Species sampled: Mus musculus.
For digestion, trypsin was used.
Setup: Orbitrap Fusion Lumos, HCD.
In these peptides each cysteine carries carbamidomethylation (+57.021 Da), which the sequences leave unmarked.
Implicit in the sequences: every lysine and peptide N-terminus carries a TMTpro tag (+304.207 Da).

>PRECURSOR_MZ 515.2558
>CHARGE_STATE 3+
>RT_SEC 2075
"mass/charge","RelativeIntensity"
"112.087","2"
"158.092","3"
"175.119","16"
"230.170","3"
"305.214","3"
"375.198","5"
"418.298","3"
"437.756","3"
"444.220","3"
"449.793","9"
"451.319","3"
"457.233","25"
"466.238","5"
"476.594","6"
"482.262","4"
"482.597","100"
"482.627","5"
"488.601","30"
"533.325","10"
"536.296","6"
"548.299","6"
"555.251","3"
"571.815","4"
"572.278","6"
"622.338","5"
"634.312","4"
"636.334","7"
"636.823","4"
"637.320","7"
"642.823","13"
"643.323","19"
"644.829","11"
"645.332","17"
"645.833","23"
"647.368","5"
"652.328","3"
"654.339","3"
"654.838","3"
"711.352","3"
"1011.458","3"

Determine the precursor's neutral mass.
1542.746 Da; that is (m/z − 1.00728) times 3.

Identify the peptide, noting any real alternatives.
LDNARQS[+79.9663]AER
Match probability: 99%

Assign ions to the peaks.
{"112.087": "R-NH3 immonium", "158.092": "y1-NH3", "175.119": "y1", "305.214": "cleaved tag", "375.198": "y3", "418.298": "b1", "437.756": "b5^2+", "444.220": "y4-H3PO4", "457.233": "y8-H3PO4^2+", "482.597": "precursor-H3PO4^3+", "533.325": "b2", "536.296": "b7-H3PO4^2+", "571.815": "b8-H3PO4^2+", "572.278": "y5-H3PO4", "636.334": "b9-H3PO4^2+", "647.368": "b3"}